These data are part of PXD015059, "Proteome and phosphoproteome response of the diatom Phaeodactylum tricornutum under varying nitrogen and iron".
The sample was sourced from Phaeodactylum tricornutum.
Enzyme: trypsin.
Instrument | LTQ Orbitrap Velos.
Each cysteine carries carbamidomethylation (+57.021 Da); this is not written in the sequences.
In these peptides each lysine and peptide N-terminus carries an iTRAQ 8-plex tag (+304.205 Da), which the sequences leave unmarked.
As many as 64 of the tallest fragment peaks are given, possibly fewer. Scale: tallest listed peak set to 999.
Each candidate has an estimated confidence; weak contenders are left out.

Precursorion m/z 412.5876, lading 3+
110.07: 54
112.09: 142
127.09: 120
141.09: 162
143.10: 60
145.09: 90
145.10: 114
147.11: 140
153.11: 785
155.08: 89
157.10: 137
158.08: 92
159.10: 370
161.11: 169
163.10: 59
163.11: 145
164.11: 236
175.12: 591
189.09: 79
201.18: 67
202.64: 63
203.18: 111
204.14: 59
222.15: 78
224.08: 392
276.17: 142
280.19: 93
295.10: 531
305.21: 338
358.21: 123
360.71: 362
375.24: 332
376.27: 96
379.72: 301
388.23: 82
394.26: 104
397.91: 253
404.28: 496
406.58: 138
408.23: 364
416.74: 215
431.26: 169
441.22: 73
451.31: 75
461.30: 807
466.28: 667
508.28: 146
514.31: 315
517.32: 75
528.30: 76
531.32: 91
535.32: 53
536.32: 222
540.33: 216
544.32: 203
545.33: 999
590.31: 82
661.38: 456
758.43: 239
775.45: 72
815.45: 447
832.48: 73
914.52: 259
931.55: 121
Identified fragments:
175.12,y1
276.17,y2
375.24,y3
775.45,y6
388.23,y6++
832.48,y7
416.74,y7++
404.28,b1
461.30,b2
431.26,b5++
531.32,b7++
358.21,y3-NH3
514.31,y4-NH3
661.38,y5-NH3
758.43,y6-NH3
379.72,y6-NH3++
815.45,y7-NH3
408.23,y7-NH3++
406.58,precursor-H2O+++
112.09,imm(R-NH3)
Top hit: VGPFRVTR (confident)
Chemical formula: C49[13C]7H94N17[15N]O13 | Precursor mass error: -3.5 ppm | Intensity explained: 39% | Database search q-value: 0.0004 | Order not fixed by the main ion series: P3-R5